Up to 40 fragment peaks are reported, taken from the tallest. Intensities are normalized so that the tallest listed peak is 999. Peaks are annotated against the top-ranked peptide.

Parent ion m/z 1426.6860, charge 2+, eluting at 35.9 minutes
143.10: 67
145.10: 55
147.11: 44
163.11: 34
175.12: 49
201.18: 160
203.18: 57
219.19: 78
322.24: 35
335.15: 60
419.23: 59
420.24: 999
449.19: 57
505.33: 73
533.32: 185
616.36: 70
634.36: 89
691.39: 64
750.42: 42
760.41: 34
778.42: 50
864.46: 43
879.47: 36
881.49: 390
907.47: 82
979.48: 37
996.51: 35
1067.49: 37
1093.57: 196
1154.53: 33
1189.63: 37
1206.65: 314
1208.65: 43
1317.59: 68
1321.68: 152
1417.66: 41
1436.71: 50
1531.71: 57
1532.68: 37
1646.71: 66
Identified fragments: 420.24 [b1] | 881.49 [y4] | 1206.65 [y7] | 1093.57 [y6] | 533.32 [b2] | 1321.68 [y8] | 634.36 [b3] | 907.47 [b6] | 505.33 [a2] | 616.36 [b3-H2O] | 1317.59 [b9] | 1646.71 [b12] | 691.39 [b4] | 335.15 [y2] | 449.19 [y3] | 778.42 [b5] | 1436.71 [y9] | 175.12 [y1] | 864.46 [y4-NH3] | 750.42 [a5] | 1417.66 [precursor-H2O^2] | 1189.63 [y7-NH3] | 1067.49 [b7] | 979.48 [y5-NH3] | 879.47 [a6] | 996.51 [y5] | 760.41 [b5-H2O] | 1154.53 [b8]
Ranking:
1. [+304.2054]-DITGSEC[+57.0215]SYVDDLPDK[+304.2054]NC[+57.0215]R [confident]
Modified residues: an iTRAQ 8-plex tag on the N-terminus, carbamidomethylation on C7, an iTRAQ 8-plex tag on K16 and carbamidomethylation on C18; Formula: C104[13C]14H190N32[15N]2O43S2; Calculated monoisotopic mass: 2851.3578 Da; Precursor mass error: -0.1 ppm; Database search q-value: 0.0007; Measured neutral mass: 2851.357 Da; Order taken from the database: none

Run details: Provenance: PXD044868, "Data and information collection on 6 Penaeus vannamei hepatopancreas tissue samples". organism=Penaeus vannamei. Hepatopancreas protein extraction, iTRAQ labelling of pooled subgroups (3 per group), LC-MS/MS on a Q Exactive HF. Sample details: material: hepatopancreas; treatment: white spot syndrome virus infection; time: 12 h post infection. Peptides were produced with trypsin as the protease. Analysis was carried out on Q Exactive HF.